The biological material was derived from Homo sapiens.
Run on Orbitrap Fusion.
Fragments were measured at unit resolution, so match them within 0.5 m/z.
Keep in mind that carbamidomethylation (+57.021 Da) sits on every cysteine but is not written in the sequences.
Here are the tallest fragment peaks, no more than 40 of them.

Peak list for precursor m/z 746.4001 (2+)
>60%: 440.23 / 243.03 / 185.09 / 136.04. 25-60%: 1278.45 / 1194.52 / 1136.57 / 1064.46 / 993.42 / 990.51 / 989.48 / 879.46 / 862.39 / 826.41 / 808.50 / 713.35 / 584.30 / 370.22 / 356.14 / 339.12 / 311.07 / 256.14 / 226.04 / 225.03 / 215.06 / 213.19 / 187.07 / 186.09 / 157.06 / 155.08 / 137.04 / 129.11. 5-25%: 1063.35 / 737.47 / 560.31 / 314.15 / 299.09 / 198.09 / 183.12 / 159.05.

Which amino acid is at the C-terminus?
Lysine (K)

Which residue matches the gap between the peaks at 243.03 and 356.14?
A gap of 113.11 fits leucine or isoleucine (L/I), residue mass 113.08.

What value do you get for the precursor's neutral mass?
Take the m/z, subtract 1.00728, multiply what remains by 2, and you get 1490.786 Da.

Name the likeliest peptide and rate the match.
QNLFYLETLNTK[Label:13C(6)15N(2)]
ID confidence: 0.99

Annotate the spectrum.
136.04	imm Y
243.03	b2
339.12	b3-NH3
989.48	y8
713.35	y6
226.04	b2-NH3
1136.57	y9
356.14	b3
155.08	y1
584.30	y5
826.41	y7
215.06	a2
990.51	y8 isotope
370.22	y3
225.03	b2-H2O
256.14	y2
737.47	p-H2O++

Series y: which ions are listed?
y1, y2, y3, y5, y6, y7, y8 and y9.

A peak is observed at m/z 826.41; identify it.
The peak at m/z 826.41 belongs to y7, i.e. the last 7 residues (LETLNTK), charge 1+.

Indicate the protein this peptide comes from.
Exportin-6 (XPO6, Q96QU8), residues 998 to 1009.